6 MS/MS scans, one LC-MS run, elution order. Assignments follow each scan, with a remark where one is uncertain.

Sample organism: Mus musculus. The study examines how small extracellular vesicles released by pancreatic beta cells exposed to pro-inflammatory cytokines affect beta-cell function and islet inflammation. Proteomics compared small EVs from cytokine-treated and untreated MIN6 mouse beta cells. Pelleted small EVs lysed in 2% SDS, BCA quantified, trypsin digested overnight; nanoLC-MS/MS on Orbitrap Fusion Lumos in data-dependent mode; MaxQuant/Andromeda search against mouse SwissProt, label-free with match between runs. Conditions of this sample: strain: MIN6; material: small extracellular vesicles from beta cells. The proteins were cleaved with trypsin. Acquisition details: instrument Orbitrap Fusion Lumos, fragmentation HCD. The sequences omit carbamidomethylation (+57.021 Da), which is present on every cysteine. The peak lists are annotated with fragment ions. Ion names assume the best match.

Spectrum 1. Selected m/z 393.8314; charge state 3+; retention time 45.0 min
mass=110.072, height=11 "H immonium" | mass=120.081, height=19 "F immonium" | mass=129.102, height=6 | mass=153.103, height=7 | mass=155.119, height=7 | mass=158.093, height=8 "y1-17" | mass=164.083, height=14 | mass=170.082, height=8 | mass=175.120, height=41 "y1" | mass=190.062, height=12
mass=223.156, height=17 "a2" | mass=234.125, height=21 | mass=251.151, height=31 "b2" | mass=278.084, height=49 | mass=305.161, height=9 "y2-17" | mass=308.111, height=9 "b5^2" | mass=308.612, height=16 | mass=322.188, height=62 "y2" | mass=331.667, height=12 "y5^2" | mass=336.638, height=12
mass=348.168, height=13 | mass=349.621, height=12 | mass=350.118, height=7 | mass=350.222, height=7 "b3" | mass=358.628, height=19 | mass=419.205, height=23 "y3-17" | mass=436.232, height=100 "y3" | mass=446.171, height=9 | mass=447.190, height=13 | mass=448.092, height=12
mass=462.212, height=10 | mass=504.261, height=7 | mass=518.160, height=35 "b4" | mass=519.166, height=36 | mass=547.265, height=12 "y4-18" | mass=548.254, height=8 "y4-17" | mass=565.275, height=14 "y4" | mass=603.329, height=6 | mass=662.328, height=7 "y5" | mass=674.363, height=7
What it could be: {"LHVDPENFR with an iron(III) ion in place of three protons (+52.911 Da); the site is not settled": 0.90}

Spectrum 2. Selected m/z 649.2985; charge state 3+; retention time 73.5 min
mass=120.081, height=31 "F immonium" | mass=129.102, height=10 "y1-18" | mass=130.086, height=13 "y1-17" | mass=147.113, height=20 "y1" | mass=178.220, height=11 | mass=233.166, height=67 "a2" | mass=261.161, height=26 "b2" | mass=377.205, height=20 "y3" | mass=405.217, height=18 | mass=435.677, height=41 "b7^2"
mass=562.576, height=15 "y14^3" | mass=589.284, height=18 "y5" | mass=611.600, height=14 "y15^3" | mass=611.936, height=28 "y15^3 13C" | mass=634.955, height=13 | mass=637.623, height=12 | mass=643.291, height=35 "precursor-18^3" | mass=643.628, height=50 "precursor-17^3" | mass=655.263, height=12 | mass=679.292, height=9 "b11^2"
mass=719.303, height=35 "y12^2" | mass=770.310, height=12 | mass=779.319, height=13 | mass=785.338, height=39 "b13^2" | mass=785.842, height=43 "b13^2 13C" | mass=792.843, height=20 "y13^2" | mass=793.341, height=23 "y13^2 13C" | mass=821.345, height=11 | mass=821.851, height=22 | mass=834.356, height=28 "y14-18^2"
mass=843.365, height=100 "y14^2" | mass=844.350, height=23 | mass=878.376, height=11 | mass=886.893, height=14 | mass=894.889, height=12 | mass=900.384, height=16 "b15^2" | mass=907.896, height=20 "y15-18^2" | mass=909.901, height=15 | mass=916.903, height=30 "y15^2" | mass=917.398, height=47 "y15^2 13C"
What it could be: {"LFTFHADICTLPDTEK plus a potassium ion in place of a proton (+37.956 Da), site not determined": 0.90}

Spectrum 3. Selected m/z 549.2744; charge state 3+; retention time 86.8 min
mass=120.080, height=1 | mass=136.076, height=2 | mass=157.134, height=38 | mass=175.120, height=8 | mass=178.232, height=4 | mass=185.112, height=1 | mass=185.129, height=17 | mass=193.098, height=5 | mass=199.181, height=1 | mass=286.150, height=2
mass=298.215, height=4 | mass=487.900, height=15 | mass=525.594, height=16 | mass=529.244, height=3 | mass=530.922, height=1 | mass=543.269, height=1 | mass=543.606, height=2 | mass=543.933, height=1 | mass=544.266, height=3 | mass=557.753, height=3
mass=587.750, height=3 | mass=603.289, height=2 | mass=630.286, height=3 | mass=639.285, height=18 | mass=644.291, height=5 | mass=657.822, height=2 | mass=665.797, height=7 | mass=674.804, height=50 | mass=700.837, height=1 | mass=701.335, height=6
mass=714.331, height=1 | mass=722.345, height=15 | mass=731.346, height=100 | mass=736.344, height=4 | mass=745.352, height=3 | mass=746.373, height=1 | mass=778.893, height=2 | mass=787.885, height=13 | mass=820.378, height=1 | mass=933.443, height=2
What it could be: unidentified

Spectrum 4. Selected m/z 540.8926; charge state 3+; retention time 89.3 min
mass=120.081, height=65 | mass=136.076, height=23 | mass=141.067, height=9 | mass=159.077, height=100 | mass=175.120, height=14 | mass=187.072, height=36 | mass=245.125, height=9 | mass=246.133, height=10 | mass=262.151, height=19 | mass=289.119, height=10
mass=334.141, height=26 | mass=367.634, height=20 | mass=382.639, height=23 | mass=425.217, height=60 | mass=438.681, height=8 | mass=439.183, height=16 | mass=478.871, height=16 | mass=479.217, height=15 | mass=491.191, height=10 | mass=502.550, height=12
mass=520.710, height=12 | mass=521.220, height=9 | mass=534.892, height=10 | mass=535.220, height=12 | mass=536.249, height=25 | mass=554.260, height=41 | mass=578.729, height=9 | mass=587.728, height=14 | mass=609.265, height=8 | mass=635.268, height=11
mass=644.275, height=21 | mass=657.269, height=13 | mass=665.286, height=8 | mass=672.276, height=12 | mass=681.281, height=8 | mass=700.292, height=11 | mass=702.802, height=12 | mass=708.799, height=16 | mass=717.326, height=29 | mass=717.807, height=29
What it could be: not identified

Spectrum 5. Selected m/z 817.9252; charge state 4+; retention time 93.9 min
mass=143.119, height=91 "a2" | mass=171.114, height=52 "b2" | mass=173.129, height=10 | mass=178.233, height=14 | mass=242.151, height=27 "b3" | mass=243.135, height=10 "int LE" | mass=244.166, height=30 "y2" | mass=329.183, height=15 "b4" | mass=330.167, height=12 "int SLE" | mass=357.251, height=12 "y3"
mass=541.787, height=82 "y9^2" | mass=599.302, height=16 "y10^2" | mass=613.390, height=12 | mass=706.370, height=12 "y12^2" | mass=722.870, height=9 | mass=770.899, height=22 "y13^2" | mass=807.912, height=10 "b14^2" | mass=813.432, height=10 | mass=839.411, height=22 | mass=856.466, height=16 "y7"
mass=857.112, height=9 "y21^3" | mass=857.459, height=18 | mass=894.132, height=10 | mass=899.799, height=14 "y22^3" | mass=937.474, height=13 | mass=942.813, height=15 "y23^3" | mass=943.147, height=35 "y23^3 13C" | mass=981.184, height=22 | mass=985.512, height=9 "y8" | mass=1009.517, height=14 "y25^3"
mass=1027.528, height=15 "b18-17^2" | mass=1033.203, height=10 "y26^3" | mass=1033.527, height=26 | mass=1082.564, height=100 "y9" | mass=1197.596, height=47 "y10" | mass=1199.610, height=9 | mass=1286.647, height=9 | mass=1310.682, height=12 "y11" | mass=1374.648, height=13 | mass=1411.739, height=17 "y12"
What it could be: {"GLASLEQLYLHFNQIETLDPESFQHLPK at M+1": 0.85, "none of these": 0.15}
Theoretical neutral mass: 3266.6612 Da
Share of listed intensity explained: 78%
Backbone bonds with an ion: 16 of 27
Residues whose order the peaks leave open: G1-L2, L8-Q14, S22-H25, P27-K28

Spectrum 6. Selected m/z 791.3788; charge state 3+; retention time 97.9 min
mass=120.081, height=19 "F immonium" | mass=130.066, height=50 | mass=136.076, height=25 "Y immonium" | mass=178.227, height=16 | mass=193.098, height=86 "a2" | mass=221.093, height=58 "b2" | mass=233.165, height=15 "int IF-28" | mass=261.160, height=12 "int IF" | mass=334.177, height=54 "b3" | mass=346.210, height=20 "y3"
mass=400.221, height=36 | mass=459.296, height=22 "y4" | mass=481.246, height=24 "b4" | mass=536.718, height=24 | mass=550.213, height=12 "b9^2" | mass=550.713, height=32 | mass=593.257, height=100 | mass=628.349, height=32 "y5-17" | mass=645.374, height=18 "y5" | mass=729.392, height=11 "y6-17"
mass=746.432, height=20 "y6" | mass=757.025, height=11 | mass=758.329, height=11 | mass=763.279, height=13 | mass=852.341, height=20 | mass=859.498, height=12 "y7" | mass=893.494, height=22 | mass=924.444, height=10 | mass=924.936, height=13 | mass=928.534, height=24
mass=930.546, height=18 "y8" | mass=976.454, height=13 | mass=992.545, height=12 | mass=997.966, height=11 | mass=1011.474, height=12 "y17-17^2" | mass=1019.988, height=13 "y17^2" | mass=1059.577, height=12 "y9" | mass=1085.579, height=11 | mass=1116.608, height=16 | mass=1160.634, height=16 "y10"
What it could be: {"GYIFIDEAHITEALTWLAQK, carrying an iron(III) ion in place of three protons (+52.911 Da) at an undetermined site": 0.90}